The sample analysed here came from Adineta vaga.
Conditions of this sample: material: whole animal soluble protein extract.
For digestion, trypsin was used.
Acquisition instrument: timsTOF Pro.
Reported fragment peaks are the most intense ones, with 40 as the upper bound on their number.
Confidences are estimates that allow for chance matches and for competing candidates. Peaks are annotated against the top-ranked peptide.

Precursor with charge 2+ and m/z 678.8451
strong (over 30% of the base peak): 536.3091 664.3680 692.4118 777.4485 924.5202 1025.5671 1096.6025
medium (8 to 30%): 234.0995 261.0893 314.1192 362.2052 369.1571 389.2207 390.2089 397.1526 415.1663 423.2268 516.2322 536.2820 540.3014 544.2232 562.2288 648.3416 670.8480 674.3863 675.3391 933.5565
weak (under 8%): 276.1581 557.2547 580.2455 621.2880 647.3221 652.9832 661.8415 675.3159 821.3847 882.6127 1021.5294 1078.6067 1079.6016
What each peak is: y2 +EK (276.1581) | y3 +F (423.2268) | y4 +L (536.3091) | y5 +Q (664.3680) | y6 +L (777.4485) | y7 +F (924.5202) | y8 +T (1025.5671) | y9 +A (1096.6025) | b2 +EM (261.0893) | b5 +ATF (580.2455) | b7 +LQ (821.3847) | y9-H2O (1078.6067) | y9-NH3++ (540.3014) | b3-H2O (314.1192) | b4-H2O (415.1663) | b5-H2O (562.2288) | b6-H2O (675.3159) | int TFL (362.2052) | int FLQ (389.2207) | y9-H2O 13C (1079.6016)
Peptide call: EMATFLQLFEK [secure]
Modified residues: none; Molecular formula: C63H97N13O18S; Theoretical neutral mass: 1355.6795 Da; Neutral mass: 1355.676 Da; Residues the ladder does not order: E1-M2, E10-K11